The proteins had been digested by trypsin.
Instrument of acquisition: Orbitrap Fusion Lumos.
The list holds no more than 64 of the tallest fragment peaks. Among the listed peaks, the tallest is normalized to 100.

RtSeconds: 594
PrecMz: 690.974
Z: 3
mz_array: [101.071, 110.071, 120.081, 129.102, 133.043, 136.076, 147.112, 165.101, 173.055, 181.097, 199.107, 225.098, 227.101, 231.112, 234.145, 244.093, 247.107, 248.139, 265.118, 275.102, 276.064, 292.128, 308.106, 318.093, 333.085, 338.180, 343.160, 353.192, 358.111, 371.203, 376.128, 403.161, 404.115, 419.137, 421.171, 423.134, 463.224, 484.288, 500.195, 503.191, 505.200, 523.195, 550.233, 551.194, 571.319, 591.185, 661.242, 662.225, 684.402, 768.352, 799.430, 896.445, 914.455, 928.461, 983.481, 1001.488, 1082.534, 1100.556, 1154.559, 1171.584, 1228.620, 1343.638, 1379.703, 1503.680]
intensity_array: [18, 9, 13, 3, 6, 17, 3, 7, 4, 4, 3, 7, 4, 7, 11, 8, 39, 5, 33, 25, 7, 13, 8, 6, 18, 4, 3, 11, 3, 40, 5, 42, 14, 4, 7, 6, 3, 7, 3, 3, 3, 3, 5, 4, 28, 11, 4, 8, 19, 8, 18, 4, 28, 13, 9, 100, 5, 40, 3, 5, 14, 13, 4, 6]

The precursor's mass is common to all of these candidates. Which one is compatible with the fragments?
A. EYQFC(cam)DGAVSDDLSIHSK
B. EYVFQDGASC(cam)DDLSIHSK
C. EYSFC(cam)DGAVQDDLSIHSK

The answer is A. The counts of b and y ions that match are 15 for A, 8 for B and 8 for C.

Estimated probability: 99%
Peak identities: {"Imm-Q": 101.071, "Imm-H": 110.071, "Imm-F": 120.081, "y1-H2O": 129.102, "Imm-C(cam)": 133.043, "Imm-Y": 136.076, "y1": 147.112, "internal DG": 173.055, "internal HS": 225.098, "y2": 234.145, "internal DGA": 244.093, "a2": 265.118, "b2-H2O": 275.102, "internal C(cam)D": 276.064, "internal YQ": 292.128, "internal FC(cam)": 308.106, "internal SDD": 318.093, "internal C(cam)DG": 333.085, "internal SIH": 338.180, "internal DGAV": 343.160, "y3-H2O": 353.192, "y3": 371.203, "b3-H2O": 403.161, "b3": 421.171, "internal FC(cam)D": 423.134, "y4": 484.288, "b4-H2O": 550.233, "internal QFC(cam)D": 551.194, "y5": 571.319, "y6": 684.402, "y7": 799.430, "y8-H2O": 896.445, "y8": 914.455, "y9-H2O": 983.481, "y9": 1001.488, "y10": 1100.556, "y11-NH3": 1154.559, "y11": 1171.584, "y12": 1228.620, "y13": 1343.638, "y14": 1503.680}